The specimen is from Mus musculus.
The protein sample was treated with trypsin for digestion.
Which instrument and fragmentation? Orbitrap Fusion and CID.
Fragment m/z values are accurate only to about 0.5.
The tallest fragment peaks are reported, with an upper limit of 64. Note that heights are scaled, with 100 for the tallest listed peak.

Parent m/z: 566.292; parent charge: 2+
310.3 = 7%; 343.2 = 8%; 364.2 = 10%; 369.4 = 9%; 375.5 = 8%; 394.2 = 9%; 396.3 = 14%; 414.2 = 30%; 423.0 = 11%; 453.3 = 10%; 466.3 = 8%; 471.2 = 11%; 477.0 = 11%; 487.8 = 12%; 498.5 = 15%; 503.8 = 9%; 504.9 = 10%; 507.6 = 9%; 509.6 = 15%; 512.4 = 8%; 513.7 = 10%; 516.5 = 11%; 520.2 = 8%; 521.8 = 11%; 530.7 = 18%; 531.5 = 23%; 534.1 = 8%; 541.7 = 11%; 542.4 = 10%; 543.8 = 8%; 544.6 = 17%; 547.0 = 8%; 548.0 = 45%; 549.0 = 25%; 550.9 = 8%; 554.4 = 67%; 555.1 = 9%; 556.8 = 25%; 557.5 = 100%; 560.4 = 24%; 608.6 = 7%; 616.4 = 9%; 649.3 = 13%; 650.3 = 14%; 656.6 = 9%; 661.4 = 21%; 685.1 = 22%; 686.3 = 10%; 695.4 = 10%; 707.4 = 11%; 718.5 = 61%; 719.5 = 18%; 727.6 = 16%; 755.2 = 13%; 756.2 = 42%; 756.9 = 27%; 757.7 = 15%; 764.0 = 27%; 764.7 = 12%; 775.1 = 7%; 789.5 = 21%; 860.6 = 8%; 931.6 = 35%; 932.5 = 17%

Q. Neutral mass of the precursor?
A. By the relation M = (m/z − 1.00728) × 2, M is 1130.569 Da.

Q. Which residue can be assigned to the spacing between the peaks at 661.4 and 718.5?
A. The residue mass of glycine (G) is 57.0, which matches the gap of 57.1.

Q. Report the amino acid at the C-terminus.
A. Lysine, written K.

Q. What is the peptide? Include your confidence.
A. SLAAAGYDVEK[Label:13C(6)15N(2)]
Estimated confidence: secure

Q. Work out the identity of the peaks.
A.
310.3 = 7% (none); 343.2 = 8% (b4); 364.2 = 10% (none); 369.4 = 9% (none); 375.5 = 8% (none); 394.2 = 9% (none); 396.3 = 14% (b5-H2O); 414.2 = 30% (b5); 423.0 = 11% (none); 453.3 = 10% (b6-H2O); 466.3 = 8% (y9(2+)); 471.2 = 11% (none); 477.0 = 11% (none); 487.8 = 12% (none); 498.5 = 15% (none); 503.8 = 9% (none); 504.9 = 10% (none); 507.6 = 9% (none); 509.6 = 15% (none); 512.4 = 8% (none); 513.7 = 10% (none); 516.5 = 11% (none); 520.2 = 8% (none); 521.8 = 11% (none); 530.7 = 18% (none); 531.5 = 23% (none); 534.1 = 8% (none); 541.7 = 11% (none); 542.4 = 10% (none); 543.8 = 8% (none); 544.6 = 17% (none); 547.0 = 8% (none); 548.0 = 45% (none); 549.0 = 25% (none); 550.9 = 8% (none); 554.4 = 67% (none); 555.1 = 9% (none); 556.8 = 25% (none); 557.5 = 100% (p-H2O(2+)); 560.4 = 24% (none); 608.6 = 7% (none); 616.4 = 9% (b7-H2O); 649.3 = 13% (none); 650.3 = 14% (none); 656.6 = 9% (none); 661.4 = 21% (y5); 685.1 = 22% (none); 686.3 = 10% (none); 695.4 = 10% (none); 707.4 = 11% (none); 718.5 = 61% (y6); 719.5 = 18% (y6+i); 727.6 = 16% (none); 755.2 = 13% (none); 756.2 = 42% (none); 756.9 = 27% (none); 757.7 = 15% (none); 764.0 = 27% (none); 764.7 = 12% (none); 775.1 = 7% (none); 789.5 = 21% (y7); 860.6 = 8% (y8); 931.6 = 35% (y9); 932.5 = 17% (y9+i)